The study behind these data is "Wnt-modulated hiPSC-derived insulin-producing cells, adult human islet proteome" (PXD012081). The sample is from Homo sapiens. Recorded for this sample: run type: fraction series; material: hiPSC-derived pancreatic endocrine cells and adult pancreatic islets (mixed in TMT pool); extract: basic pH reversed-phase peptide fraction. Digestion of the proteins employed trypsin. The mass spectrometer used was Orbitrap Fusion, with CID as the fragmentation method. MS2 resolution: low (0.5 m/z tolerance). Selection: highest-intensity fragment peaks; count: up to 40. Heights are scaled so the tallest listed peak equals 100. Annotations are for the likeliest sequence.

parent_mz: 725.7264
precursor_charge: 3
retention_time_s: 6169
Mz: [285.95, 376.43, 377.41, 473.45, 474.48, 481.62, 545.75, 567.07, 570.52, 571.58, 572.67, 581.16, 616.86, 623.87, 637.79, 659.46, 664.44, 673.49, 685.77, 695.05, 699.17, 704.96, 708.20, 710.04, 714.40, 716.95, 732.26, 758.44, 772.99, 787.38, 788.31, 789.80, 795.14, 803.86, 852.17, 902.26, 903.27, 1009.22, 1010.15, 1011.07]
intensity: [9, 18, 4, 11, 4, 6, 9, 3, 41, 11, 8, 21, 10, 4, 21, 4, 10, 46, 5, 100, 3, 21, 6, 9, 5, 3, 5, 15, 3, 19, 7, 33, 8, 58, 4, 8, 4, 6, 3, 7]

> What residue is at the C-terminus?
K = lysine.

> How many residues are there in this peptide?
15 residues long.

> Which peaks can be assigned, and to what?
y1+ 376.43; y2+ 473.45; y3+ 570.52; y3++ 285.95; y5+ 787.38; b6++ 481.62; b7++ 545.75; b8++ 581.16; b9++ 637.79; b10++ 695.05; b12++ 803.86; b13++ 852.17; y1+ isotope 377.41; y2+ isotope 474.48; y3+ isotope 571.58; y5+ isotope 788.31

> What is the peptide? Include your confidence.
(tmt)-ARDLFEQALDGC(cam)PPK(tmt)
Estimated confidence: 99%
Alternatives: none

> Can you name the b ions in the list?
b6, b7, b8, b9, b10, b12 and b13.

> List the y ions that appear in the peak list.
y1, y2, y3 and y5.

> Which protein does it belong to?
Pre-mRNA-splicing factor SYF1 (XAB2, Q9HCS7), residues 576 to 590.

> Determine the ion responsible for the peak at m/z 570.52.
For m/z 570.52, the assignment is y3+: the last 3 residues (PPK), charge 1+.